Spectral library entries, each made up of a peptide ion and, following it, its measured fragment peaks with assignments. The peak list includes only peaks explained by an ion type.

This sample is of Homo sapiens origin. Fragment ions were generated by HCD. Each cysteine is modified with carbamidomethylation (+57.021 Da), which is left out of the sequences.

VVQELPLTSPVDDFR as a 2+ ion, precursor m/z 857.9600
171.15 4 a2
175.12 3 y1
199.15 4 b2
228.14 4 int(VQ)
230.12 1 int(QE-CO)
240.10 2 int(QE-H2O)
243.14 2 int(EL)
258.11 16 int(QE)
322.19 17 y2
327.21 11 b3
353.19 3 int(QEL-H2O)
357.18 7 int(VQE)
371.20 12 int(QEL)
428.26 4 a4
437.22 4 y3
456.25 26 b4
470.27 9 int(VQEL)
541.34 5 a5
551.33 2 b5-H2O
569.34 9 b5
573.80 2 y10++
748.37 8 y6
749.89 2 y13-H2O++
835.41 10 y7
936.45 9 y8
1049.55 4 y9
1128.59 2 y10-H2O
1129.58 3 y10-H2O isotope
1146.59 100 y10
1259.68 6 y11
1388.72 5 y12
Reliability: high

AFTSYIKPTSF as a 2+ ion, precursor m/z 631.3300
120.08 100 F immonium
136.08 28 Y immonium
161.09 9 int(TS-CO)
166.09 24 y1
171.08 11 int(TS-H2O)
171.12 6 int(PT-CO)
181.10 3 int(PT-H2O)
189.09 12 int(TS)
191.12 89 a2
199.11 12 int(PT)
219.12 52 b2
221.13 4 int(FT-CO)
223.11 7 int(SY-CO)
226.16 4 int(KP)
231.12 3 int(FT-H2O)
235.11 4 y2-H2O
242.19 13 int(IK)
249.13 8 int(FT)
251.11 13 int(SY)
253.12 17 y2
268.13 4 int(PTS-H2O)
286.14 5 int(PTS)
302.15 9 b3-H2O
320.17 15 b3
334.14 26 int(TSY-H2O)
352.16 21 int(TSY)
354.17 3 y3
364.19 7 int(SYI)
389.19 13 b4-H2O
414.24 6 int(KPTS)
433.22 5 y4-H2O
451.23 63 y4
465.24 12 int(TSYI)
542.27 3 a5
552.25 9 b5-H2O
561.31 8 y5-H2O
570.27 3 b5
579.32 49 y5
586.81 4 y10-H2O++
622.83 8 prec-NH3++
665.34 5 b6-H2O
683.35 4 b6
692.41 29 y6
855.48 23 y7
942.51 26 y8
1043.56 19 y9
Reliability: high

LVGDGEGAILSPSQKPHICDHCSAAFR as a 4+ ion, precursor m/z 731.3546
101.07 5 Q immonium
110.07 26 H immonium
120.08 4 F immonium
129.10 11 int(VG-CO)
157.10 4 int(VG)
157.13 18 int(AI-CO)
159.08 3 int(SA)
175.12 7 y1
185.13 3 int(AI)
185.16 100 a2
187.07 4 int(GE)
213.16 25 b2
216.10 4 int(SQ)
242.15 4 int(GAI)
244.09 5 int(GEG)
251.15 3 int(HI)
272.12 3 int(VGD)
295.14 3 int(PSQ-H2O)
313.15 5 int(PSQ)
315.13 4 int(GEGA)
441.25 6 int(PSQK)
551.29 4 y5
571.27 4 b6
618.76 5 y10++
637.63 17 y16+++
666.64 15 y17+++
699.33 4 b8
704.33 6 y18+++
735.82 26 y12++
784.71 5 y21+++
785.05 9 y21+++ isotope
846.73 4 y23+++
848.38 25 y7
855.39 5 y14-NH3++
904.08 18 y25+++
907.41 11 y15++
955.94 62 y16++
990.45 5 y17-H2O++
999.46 48 y17++
1047.49 4 y18-NH3++
1056.00 43 y18++
1112.53 14 y19++
1123.43 12 y9
1470.62 35 y12
Reliability: high